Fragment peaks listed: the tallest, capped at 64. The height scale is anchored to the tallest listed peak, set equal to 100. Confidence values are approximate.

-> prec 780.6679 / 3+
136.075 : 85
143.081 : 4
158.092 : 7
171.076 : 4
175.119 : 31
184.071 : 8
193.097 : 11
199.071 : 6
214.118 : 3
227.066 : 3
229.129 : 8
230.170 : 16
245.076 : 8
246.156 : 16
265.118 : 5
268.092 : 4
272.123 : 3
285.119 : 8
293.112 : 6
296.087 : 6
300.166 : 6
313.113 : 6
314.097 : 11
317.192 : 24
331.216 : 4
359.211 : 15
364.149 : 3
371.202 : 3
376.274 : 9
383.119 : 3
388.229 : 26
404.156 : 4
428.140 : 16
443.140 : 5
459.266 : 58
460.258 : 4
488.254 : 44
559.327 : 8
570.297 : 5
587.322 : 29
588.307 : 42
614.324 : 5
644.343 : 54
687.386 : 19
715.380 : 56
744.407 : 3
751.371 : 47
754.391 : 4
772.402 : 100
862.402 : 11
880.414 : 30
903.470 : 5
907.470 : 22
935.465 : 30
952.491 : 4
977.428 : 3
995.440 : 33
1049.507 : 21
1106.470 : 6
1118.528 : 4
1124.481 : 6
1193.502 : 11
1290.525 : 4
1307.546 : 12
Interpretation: [TMT6plex]-EEVGAGYNS[Phospho]EDEYEAAAAR, probability 0.99
Elemental formula: C92[13C]4H144N24[15N]O41P; Calculated mass: 2338.9794 Da; Explained intensity: 89%; Bonds covered: 18 of 18; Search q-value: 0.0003; Stretches of unproven order: none
Annotated peaks: [(175.12, "y1"), (246.16, "y2"), (317.19, "y3"), (388.23, "y4"), (459.27, "y5"), (588.31, "y6"), (751.37, "y7"), (880.41, "y8"), (995.44, "y9"), (1124.48, "y10"), (359.21, "b1"), (488.25, "b2"), (587.32, "b3"), (644.34, "b4"), (715.38, "b5"), (772.40, "b6"), (935.47, "b7"), (1049.51, "b8"), (158.09, "y1-NH3"), (229.13, "y2-NH3"), (300.17, "y3-NH3"), (371.20, "y4-NH3"), (570.30, "y6-H2O"), (862.40, "y8-H2O"), (977.43, "y9-H2O"), (1106.47, "y10-H2O"), (1193.50, "y11-H3PO4"), (1307.55, "y12-H3PO4"), (754.39, "b6-H2O"), (1118.53, "b9-H3PO4"), (331.22, "a1"), (460.26, "a2"), (559.33, "a3"), (687.39, "a5"), (744.41, "a6"), (907.47, "a7"), (143.08, "int(AA)"), (214.12, "int(AAA)"), (227.07, "int(ED-H2O)"), (245.08, "int(ED)"), (265.12, "int(EY-CO)"), (272.12, "int(EAA)"), (293.11, "int(EY)"), (364.15, "int(YEA)"), (136.08, "immonium Y"), (230.17, "tag ion")]

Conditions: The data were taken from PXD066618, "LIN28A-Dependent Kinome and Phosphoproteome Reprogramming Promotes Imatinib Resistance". Sampled organism(s): Homo sapiens. The study compares the proteome and phosphoproteome of the K562 chronic myeloid leukemia cell line with an imatinib-resistant derivative (ImR), cultured with or without imatinib, to find mediators of tyrosine kinase inhibitor resistance. Further TMT plexes compare ImR cells with LIN28A shRNA knockdown against scrambled control, and K562 cells overexpressing LIN28A against empty vector. Each run is a high-pH fraction of one multiplexed TMT-11plex pool, so conditions are mixed within each run. Sample details: material: cells; medium: IMDM with GlutaMAX and 10% fetal bovine serum; extract: pSer/pThr phosphopeptides (Ti4+-IMAC). Proteins were subjected to digestion with trypsin. Mass spectrometer Q Exactive Plus, fragmentation HCD.